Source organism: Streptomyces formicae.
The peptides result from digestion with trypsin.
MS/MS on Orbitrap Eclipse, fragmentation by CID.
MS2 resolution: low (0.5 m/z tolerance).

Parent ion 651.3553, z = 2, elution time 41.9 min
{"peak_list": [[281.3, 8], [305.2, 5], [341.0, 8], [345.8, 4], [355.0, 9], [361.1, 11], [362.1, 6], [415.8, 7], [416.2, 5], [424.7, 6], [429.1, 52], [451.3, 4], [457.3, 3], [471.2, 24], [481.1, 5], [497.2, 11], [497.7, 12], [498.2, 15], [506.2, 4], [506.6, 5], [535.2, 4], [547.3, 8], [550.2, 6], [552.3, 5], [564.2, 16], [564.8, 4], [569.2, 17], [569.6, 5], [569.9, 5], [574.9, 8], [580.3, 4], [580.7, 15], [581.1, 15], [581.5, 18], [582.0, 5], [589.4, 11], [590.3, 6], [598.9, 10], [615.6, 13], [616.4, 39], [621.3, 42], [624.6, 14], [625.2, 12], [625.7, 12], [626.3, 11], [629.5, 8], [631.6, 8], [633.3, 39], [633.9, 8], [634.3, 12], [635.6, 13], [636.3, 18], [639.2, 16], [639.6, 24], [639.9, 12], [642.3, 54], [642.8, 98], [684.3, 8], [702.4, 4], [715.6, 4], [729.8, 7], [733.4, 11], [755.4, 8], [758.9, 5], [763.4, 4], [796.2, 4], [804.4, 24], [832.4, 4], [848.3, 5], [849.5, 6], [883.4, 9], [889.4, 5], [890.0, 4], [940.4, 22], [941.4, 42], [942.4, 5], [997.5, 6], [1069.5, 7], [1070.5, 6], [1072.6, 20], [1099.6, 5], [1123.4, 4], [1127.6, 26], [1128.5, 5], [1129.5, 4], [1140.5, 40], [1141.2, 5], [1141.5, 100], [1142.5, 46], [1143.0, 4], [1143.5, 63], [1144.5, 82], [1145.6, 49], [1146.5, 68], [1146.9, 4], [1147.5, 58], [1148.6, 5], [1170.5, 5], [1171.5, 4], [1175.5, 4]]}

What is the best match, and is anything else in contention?
  [TMTpro]-GGQSVAHWR, probability 99%

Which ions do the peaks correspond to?
642.3 -> p-H2O^2 | 941.4 -> b7 | 616.4 -> b4-H2O | 1127.6 -> b8 | 804.4 -> b6 | 471.2 -> b7^2 or y8^2 | 940.4 -> y8 | 569.2 -> y4 | 564.2 -> b8^2 | 498.2 -> y3 | 733.4 -> b5 | 361.1 -> y2 | 883.4 -> y7 | 755.4 -> y6 | 547.3 -> b3 | 1128.5 -> b8 iso1 | 942.4 -> b7 iso1 | 481.1 -> y3-NH3 | 552.3 -> y4-NH3